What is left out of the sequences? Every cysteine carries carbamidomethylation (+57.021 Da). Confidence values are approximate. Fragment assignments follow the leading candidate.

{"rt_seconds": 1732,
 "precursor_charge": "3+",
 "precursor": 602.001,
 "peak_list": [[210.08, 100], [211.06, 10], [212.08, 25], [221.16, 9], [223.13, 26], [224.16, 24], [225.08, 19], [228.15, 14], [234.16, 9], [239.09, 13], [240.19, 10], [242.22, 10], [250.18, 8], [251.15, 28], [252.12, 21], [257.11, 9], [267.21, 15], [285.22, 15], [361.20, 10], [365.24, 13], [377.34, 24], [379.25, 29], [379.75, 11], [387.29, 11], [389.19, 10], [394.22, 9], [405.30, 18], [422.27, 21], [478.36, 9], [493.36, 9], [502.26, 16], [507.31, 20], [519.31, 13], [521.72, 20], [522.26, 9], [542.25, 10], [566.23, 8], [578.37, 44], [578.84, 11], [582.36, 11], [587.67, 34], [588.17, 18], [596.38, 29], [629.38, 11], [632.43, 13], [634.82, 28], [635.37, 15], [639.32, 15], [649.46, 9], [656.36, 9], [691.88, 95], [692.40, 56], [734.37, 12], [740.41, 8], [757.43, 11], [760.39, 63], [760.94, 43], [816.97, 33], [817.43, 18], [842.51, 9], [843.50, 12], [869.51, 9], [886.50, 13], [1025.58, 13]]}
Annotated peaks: [(691.88, "y14++"), (760.39, "y15++"), (578.37, "y12++"), (816.97, "y16++"), (379.25, "y8++"), (634.82, "y13++"), (422.27, "b3"), (521.72, "y11++"), (285.22, "b2"), (639.32, "y7-NH3"), (267.21, "b2-H2O"), (519.31, "b4-NH3"), (886.50, "y9"), (757.43, "y8"), (542.25, "y5"), (394.22, "a3"), (493.36, "y10++"), (257.11, "a2"), (649.46, "b5"), (656.36, "y7")]
Interpretation: [+43.0058]-KLHNILGVETGGPGGRR - 90%
Intensity explained: 37%
Bond coverage: 11 of 16
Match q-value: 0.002
Taxon: Homo sapiens
Neutral mass: 1802.981 Da

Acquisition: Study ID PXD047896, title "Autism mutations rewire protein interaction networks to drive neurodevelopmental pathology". Derived from Homo sapiens. Conditions of this sample: method: Orbitrap Fusion Lumos, label-free. enzyme=trypsin. MS2 fragmentation method: HCD. Expect fragment mass errors of up to 0.5 m/z.